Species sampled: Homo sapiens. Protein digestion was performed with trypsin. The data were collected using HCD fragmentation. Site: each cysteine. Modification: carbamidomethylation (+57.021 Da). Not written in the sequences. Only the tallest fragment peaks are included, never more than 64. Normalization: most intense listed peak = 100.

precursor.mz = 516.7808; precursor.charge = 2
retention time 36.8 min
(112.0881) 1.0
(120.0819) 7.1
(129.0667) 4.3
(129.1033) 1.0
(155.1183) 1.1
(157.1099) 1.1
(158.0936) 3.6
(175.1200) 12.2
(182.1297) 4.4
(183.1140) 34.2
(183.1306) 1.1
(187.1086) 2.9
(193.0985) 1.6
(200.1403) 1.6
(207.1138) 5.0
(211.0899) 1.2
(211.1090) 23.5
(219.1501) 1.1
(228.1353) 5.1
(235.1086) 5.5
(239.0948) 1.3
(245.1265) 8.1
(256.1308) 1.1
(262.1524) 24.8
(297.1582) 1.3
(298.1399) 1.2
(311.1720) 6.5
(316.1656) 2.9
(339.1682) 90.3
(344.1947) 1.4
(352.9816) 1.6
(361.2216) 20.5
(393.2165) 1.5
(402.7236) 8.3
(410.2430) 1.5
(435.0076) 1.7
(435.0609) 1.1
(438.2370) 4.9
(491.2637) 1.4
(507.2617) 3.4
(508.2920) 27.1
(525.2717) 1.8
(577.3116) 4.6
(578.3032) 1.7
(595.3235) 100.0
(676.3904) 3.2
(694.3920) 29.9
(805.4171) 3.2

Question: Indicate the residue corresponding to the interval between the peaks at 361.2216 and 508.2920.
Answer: The gap comes to 147.0704. The residue that fits is phenylalanine (F), residue mass 147.0684.

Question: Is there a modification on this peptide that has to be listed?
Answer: Yes, it is modified: cyclisation to pyroglutamate on the N-terminus.

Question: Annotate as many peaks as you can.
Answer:
y1: 175.1200
y2: 262.1524
y3: 361.2216
y4: 508.2920
y5: 595.3235
y6: 694.3920
b2: 211.1090
b3: 339.1682
b4: 438.2370
b5: 525.2717
y1-H2O: 157.1099
y1-NH3: 158.0936
y2-NH3: 245.1265
y3-NH3: 344.1947
y4-NH3: 491.2637
y5-H2O: 577.3116
y7-H2O++: 402.7236
b2-H2O: 193.0985
b5-H2O: 507.2617
a2: 183.1140
a3: 311.1720
a4: 410.2430
int VS: 187.1086
int VQ-CO: 200.1403
int SF-CO: 207.1138
int VQ: 228.1353
int SF: 235.1086
imm R-NH3: 112.0881
imm F: 120.0819

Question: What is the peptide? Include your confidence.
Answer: (pyro)-QVQVSFVSR
Confidence: confident, 99%

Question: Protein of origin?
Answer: DmX-like protein 1 (DMXL1, Q9Y485), residues 521 to 529.